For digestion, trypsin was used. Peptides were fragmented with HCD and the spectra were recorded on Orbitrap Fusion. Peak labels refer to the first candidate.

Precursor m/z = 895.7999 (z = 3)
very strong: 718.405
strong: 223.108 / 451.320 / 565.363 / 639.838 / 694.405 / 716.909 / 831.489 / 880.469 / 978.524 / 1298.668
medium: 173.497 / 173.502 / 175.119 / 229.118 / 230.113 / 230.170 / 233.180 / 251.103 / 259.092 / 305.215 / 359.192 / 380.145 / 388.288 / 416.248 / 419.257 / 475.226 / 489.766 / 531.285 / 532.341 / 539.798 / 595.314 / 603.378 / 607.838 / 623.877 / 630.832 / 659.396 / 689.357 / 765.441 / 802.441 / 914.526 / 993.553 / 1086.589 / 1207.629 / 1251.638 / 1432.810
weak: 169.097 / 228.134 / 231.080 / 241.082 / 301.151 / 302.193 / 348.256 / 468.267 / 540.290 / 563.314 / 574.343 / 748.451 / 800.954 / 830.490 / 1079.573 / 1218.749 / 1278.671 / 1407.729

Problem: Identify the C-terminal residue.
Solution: It is lysine (K).

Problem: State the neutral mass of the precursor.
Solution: It is 2684.378 Da, since (m/z − 1.00728) × 3 gives that value.

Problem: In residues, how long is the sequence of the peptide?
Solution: It has 19 residues.

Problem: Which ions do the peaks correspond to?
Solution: [(718.405, "b4"), (831.489, "b5"), (451.320, "y1"), (565.363, "y2"), (694.405, "y3"), (978.524, "b6"), (880.469, "y5"), (305.215, "tag ion"), (765.441, "y4"), (603.378, "b3"), (532.341, "b2"), (419.257, "b1"), (259.092, "int. EE"), (230.113, "int. TQ"), (914.526, "b6-CH4SO"), (229.118, "int. DL"), (993.553, "y6"), (1251.638, "y8"), (1207.629, "b8"), (1407.729, "y10"), (1278.671, "b9"), (1079.573, "b7"), (228.134, "int. AGV"), (241.082, "int. EE-H2O"), (301.151, "int. TQA")]

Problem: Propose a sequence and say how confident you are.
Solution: [+304.2071]-NIADLM[+15.9949]TQAGVEELDAENK[+304.2071]
Estimated confidence: near certain

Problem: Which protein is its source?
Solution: Heat shock factor-binding protein 1 (Hsbp1, Q8K3X8), residues 51 to 69.